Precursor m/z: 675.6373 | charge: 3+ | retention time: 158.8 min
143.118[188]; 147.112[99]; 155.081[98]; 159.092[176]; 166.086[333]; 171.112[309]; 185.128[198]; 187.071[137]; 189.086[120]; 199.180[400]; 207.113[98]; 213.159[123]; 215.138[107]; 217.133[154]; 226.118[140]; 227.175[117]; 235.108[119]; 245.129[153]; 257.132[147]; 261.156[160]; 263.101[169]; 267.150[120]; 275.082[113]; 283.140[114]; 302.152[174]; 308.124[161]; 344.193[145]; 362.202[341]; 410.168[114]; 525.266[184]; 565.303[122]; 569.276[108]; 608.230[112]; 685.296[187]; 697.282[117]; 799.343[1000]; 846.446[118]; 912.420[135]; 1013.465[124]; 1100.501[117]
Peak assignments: y1 +K 147.112, y2 +N 261.156, y3 +T 362.202, y4 +Y 525.266, y5 +C[Carbamidomethyl] 685.296, y6 +N 799.343, y7 +L 912.420, y8 +T 1013.465, y9 +S 1100.501, b6 697.282, y3-H2O 344.193, b5-H2O 608.230, a2 189.086, internal-FFD 410.168
Peptide call: ESFFDALDSTLNC[Carbamidomethyl]YTNK (confident)
Modifications: carbamidomethylation on C13 | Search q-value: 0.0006

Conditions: The digest was prepared with trypsin. Instrument for these spectra: Q Exactive Plus.